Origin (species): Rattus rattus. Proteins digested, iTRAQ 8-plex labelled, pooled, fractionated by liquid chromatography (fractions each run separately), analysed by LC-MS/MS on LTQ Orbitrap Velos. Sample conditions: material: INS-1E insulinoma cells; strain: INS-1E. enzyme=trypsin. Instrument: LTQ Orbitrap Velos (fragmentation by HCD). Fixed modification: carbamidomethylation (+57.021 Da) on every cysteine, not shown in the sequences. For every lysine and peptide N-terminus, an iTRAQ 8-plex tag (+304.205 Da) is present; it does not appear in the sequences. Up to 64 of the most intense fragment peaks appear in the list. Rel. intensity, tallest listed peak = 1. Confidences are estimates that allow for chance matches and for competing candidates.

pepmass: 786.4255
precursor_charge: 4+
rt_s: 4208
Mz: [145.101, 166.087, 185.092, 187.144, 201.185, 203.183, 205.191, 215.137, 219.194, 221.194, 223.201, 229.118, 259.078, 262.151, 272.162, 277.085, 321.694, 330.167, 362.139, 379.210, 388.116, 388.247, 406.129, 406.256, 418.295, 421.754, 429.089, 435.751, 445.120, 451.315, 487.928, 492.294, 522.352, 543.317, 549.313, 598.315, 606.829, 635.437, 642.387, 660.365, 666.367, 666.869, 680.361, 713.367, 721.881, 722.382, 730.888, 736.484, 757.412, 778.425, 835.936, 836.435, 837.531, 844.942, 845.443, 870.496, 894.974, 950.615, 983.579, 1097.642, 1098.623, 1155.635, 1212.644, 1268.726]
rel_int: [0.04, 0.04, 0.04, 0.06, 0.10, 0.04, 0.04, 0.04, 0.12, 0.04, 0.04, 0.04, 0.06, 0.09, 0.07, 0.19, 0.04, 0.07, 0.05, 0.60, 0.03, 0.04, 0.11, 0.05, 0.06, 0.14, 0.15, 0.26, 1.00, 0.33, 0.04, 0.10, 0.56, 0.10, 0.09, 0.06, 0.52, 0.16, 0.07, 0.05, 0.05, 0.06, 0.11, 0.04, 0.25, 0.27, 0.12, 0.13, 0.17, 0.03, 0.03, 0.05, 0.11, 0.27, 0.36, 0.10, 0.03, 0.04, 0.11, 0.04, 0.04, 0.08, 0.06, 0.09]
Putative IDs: {"THVDILNDFTLDVM(ox)EELTTLAK": "99%"}
PTMs: oxidation on M14; Explained intensity: 70%; Backbone bonds with an ion: 17 of 21; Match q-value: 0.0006; From protein: Uridine 5'-monophosphate synthase (Umps, A0ABK0M2N2); Residues: 282-303; Observed mass: 3141.673 Da
Matched peaks: b4^2 (379.210) | y2 (522.352) | b8^2 (606.829) | b12^2 13C (845.443) | y1 (451.315) | b12^2 (844.942) | b10-H2O^2 13C (722.382) | b5^2 (435.751) | b10-H2O^2 (721.881) | internal M(ox)E (277.085) | b4 (757.412) | y3 (635.437) | y4 (736.484) | b10^2 (730.888) | b9^2 (680.361) | internal M(ox)EE (406.129) | y5 (837.531) | b6 (983.579) | b5 (870.496) | b2 (543.317) | b6^2 (492.294) | b7^2 (549.313) | internal TLD (330.167) | b3 (642.387) | b2^2 (272.162) | internal TL-CO (187.144) | internal M(ox)E-H2O (259.078) | b8-NH3^2 (598.315) | b8 (1212.644) | b12-NH3^2 (836.435) | b1 (406.256) | internal DVM(ox) (362.139) | y6 (950.615) | internal DI (229.118) | b3^2 (321.694) | internal TL (215.137) | b11-H2O^2 (778.425) | internal M(ox)EE-H2O (388.116) | b12-H2O^2 (835.936)